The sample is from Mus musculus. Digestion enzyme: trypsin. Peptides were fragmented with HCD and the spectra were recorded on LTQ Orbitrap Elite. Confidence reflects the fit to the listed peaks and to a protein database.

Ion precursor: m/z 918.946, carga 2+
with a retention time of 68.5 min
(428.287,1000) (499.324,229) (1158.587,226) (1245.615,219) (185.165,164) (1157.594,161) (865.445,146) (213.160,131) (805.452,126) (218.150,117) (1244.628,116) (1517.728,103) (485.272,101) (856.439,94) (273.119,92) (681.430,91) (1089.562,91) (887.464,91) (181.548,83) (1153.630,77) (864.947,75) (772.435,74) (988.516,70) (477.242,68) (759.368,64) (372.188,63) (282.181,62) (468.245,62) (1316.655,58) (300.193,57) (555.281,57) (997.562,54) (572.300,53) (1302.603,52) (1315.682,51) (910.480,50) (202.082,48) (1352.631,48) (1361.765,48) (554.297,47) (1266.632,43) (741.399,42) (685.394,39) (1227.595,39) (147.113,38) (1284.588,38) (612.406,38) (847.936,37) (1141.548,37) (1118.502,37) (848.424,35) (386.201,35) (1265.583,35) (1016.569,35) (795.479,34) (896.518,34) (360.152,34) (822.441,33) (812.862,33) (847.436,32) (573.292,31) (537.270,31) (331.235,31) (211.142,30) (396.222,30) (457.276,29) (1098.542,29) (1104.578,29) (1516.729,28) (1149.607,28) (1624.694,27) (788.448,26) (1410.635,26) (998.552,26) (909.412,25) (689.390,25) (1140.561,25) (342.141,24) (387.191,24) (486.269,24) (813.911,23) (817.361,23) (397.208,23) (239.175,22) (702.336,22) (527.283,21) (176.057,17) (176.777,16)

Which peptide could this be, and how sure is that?
IVSNASC[Carbamidomethyl]TTN[Deamidated]C[Carbamidomethyl]LSPLAK
Conf.: 0.90

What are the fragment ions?
147.11 = y1 +K, 218.15 = y2 +A, 331.24 = y3 +L, 428.29 = y4 +P, 1265.58 = y11, 1352.63 = y12 +S, 812.86 = y15^2 +SNA, 213.16 = b2 +IV, 300.19 = b3 +S, 485.27 = b5 +NA, 572.30 = b6 +S, 282.18 = b3-H2O, 396.22 = b4-H2O, 397.21 = b4-NH3, 468.25 = b5-NH3, 554.30 = b6-H2O, 555.28 = b6-NH3, 185.17 = a2, 457.28 = a5, 273.12 = int. SNA, 360.15 = int. SNAS, 372.19 = int. VSNA

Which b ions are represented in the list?
b2, b3, b5 and b6.

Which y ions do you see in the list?
y1, y2, y3, y4, y11, y12 and y15.

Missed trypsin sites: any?
Missed cleavages: none.